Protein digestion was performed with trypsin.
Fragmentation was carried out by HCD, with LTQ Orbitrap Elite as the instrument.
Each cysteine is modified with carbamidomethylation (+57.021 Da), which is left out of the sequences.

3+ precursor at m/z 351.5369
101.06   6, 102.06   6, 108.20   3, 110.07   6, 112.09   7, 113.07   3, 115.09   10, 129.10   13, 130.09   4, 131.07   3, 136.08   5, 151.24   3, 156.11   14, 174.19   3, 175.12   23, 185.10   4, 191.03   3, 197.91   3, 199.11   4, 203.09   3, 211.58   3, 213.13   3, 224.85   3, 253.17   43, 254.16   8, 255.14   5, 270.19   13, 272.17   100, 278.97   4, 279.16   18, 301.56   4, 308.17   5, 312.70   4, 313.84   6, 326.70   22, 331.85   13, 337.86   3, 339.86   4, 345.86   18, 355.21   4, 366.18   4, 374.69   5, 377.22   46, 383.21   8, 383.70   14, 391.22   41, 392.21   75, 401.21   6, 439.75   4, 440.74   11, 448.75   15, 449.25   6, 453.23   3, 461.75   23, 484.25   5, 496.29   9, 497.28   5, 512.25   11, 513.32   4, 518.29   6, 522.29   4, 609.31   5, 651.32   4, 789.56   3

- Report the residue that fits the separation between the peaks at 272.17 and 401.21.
  The match is glutamate (E): gap 129.04, residue mass 129.04.

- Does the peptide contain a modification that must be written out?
  No.

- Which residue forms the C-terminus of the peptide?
  The residue is arginine (R).

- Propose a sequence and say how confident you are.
  LRPEREPR (confidence 0.99)

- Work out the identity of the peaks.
  175.12 [y1], 272.17 [y2], 401.21 [y3], 279.16 [y4^2], 392.21 [y6^2], 313.84 [y7^3], 270.19 [b2], 496.29 [b4], 326.70 [b5^2], 391.22 [b6^2], 439.75 [b7^2], 255.14 [y2-17], 383.21 [y3-18], 383.70 [y6-17^2], 461.75 [y7-17^2], 253.17 [b2-17], 345.86 [prec-17^3], 512.25 [int(PERE)], 102.06 [immonium E], 112.09 [immonium R-17]